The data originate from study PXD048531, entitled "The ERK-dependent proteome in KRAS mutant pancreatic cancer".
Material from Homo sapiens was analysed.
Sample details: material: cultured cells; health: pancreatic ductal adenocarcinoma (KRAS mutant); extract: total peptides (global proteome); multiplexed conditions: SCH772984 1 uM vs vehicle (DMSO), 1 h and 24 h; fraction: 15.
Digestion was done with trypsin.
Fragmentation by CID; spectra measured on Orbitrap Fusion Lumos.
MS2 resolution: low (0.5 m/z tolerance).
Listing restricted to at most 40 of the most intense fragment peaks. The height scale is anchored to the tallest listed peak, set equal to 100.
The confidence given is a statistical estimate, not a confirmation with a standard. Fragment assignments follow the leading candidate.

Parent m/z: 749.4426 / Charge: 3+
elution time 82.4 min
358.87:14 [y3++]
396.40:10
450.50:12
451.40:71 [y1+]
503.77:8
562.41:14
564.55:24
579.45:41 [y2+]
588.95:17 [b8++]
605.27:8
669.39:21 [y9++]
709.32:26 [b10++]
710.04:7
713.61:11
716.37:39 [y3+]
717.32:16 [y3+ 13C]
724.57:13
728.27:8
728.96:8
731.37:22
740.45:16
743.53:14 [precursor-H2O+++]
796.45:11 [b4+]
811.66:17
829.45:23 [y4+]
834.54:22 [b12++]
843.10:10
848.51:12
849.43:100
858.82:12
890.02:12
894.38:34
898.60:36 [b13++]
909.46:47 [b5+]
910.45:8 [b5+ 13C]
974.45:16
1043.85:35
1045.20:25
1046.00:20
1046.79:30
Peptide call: [+304.2071]-YAEQLPVAQIIHQK[+304.2071]
ID confidence: very high
Molecular formula: C91[13C]14H170N22[15N]4O27; Theoretical neutral mass: 2245.3080 Da; From protein: GPI-anchor transamidase (PIGK, Q92643); Organism: Homo sapiens; Observed mass: 2245.306 Da